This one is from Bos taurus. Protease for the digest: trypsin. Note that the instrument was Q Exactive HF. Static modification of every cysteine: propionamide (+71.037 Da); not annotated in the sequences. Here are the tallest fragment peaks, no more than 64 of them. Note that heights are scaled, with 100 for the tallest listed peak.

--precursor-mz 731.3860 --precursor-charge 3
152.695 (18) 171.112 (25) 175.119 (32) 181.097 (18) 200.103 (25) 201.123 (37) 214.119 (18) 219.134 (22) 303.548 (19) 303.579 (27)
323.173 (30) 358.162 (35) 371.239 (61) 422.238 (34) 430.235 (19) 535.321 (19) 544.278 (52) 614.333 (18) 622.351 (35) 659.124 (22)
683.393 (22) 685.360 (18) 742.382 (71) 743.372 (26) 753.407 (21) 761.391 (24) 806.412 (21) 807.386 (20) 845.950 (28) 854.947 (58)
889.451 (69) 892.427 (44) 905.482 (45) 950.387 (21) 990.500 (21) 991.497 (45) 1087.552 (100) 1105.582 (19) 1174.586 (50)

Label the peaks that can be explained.
175.119	y(1) +R
371.239	y(3) +PV
685.360	y(6) +AQD
742.382	y(7) +G
889.451	y(8) +F
990.500	y(9) +T
1087.552	y(10) +P
544.278	y(10)^2+
1174.586	y(11) +S
854.947	y(16)^2+
214.119	b(3) +GVG
806.412	b(9)
905.482	b(10) +V
845.950	y(16)-18^2+
200.103	int(AQ)
201.123	int(LS)
323.173	int(QPP)
422.238	int(PPQV)
535.321	int(PPQVL)
622.351	int(PPQVLS)

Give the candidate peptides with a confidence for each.
GVGAAQPPQVLSPTFGAQDPVR (confidence 99%)